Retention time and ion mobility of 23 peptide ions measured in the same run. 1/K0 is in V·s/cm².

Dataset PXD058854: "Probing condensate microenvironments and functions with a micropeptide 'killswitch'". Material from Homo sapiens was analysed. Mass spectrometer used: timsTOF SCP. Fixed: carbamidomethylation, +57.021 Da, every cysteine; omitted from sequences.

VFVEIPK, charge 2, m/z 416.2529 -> 1/K0 0.760, RT 32.6 min
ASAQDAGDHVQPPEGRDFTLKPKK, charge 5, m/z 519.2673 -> 1/K0 0.849, RT 21.1 min
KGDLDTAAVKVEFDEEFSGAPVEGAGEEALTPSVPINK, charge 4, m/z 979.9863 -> 1/K0 0.974, RT 46.9 min
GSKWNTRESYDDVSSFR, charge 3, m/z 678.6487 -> 1/K0 0.855, RT 25.6 min
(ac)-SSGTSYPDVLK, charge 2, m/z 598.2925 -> 1/K0 0.950, RT 32.8 min
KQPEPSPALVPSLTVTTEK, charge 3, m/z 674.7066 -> 1/K0 0.838, RT 37.2 min
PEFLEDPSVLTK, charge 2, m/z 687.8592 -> 1/K0 0.983, RT 40.1 min
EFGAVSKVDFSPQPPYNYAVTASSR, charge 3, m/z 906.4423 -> 1/K0 0.993, RT 41.3 min
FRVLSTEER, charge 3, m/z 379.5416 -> 1/K0 0.705, RT 20.5 min
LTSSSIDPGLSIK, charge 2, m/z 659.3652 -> 1/K0 0.971, RT 33.6 min
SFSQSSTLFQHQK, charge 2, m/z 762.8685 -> 1/K0 1.075, RT 24.3 min
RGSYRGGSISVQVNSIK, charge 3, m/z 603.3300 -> 1/K0 0.850, RT 22.9 min
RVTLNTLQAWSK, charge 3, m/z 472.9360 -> 1/K0 0.786, RT 33.3 min
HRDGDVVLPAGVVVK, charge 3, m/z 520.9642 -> 1/K0 0.810, RT 30.5 min
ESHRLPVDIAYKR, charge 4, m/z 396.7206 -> 1/K0 0.723, RT 23.2 min
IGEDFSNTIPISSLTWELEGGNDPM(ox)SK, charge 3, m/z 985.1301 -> 1/K0 1.043, RT 57.4 min
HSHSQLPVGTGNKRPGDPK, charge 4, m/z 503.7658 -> 1/K0 0.824, RT 11.9 min
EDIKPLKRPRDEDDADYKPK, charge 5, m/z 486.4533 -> 1/K0 0.805, RT 14.8 min
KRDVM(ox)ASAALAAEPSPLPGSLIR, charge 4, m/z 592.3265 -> 1/K0 0.904, RT 38.1 min
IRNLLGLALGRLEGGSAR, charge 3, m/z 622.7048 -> 1/K0 0.932, RT 47.1 min
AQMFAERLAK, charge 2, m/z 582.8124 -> 1/K0 0.917, RT 23.7 min
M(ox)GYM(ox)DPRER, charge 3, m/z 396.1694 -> 1/K0 0.722, RT 11.5 min
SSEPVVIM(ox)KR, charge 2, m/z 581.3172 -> 1/K0 0.897, RT 15.4 min